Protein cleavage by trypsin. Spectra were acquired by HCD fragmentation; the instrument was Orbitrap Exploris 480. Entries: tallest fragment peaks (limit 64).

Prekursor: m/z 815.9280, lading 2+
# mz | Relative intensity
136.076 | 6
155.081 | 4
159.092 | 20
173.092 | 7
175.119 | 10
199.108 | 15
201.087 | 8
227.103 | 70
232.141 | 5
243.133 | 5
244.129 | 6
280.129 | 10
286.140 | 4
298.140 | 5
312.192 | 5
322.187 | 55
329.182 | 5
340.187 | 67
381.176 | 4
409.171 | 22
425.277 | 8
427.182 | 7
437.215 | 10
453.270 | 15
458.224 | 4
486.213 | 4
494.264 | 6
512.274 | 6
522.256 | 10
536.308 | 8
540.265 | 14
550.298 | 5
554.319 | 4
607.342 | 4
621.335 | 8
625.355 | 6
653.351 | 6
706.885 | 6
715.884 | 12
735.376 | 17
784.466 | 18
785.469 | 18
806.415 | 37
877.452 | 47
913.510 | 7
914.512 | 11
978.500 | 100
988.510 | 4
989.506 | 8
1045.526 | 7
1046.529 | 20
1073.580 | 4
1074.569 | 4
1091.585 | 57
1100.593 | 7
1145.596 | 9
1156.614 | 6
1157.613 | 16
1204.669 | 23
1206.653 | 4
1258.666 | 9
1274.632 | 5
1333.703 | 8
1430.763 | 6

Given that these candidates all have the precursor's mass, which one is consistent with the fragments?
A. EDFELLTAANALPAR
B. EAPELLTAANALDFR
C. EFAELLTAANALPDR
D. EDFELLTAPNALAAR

EAPELLTAANALDFR, option B. b and y ions matched in the spectrum: 1 for A, 19 for B, 1 for C and 1 for D.

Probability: 99%
Fragment assignments: {"173.092": "a2", "175.119": "y1", "199.108": "PE-CO internal", "201.087": "b2", "227.103": "PE internal", "243.133": "EL internal", "244.129": "TAA internal", "280.129": "b3-H2O", "298.140": "b3", "322.187": "y2", "340.187": "PEL internal", "409.171": "b4-H2O", "427.182": "b4", "437.215": "y3", "453.270": "PELL internal", "512.274": "a5", "522.256": "b5-H2O", "540.265": "b5", "550.298": "y4", "554.319": "PELLT internal", "621.335": "y5", "625.355": "a6", "653.351": "b6", "706.885": "y13-H2O++", "715.884": "y13++", "735.376": "y6", "806.415": "y7", "877.452": "y8", "978.500": "y9", "1073.580": "y10-H2O", "1091.585": "y10", "1204.669": "y11", "1333.703": "y12", "1430.763": "y13"}